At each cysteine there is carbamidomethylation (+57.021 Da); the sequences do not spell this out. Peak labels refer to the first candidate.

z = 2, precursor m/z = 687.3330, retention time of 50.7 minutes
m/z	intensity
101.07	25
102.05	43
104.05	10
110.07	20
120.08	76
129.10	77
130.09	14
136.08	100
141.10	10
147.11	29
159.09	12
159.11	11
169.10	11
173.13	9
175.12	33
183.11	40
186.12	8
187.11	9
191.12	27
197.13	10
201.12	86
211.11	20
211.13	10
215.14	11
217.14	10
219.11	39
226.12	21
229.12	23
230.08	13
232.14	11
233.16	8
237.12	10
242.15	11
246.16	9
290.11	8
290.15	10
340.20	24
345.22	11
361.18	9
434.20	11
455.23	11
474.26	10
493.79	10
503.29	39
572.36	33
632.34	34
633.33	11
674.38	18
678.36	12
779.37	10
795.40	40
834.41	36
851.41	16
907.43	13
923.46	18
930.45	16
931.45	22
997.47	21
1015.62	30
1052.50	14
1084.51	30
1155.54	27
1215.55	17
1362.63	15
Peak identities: 175.12 y1 +R, 232.14 y2 +G, 361.18 y3 +E, 474.26 y4 +I, 674.38 y6 +SI, 834.41 y7 +C, 997.47 y8 +Y, 1084.51 y9 +S, 1155.54 y10 +A, 219.11 b2 +FA, 290.15 b3 +A, 191.12 a2, 102.05 immonium E, 120.08 immonium F, 136.08 immonium Y
Shortlist: {"FAASYCSIIEGR": "99%"}
Explained intensity: 34% | Bonds covered: 9 of 11 | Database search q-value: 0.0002

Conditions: Sampled organism(s): Actinia fragacea. Sample conditions: material: nematocysts; extract: SDT buffer protein extract, trypsin digest. For digestion, trypsin was used. MS/MS acquired on Q Exactive HF.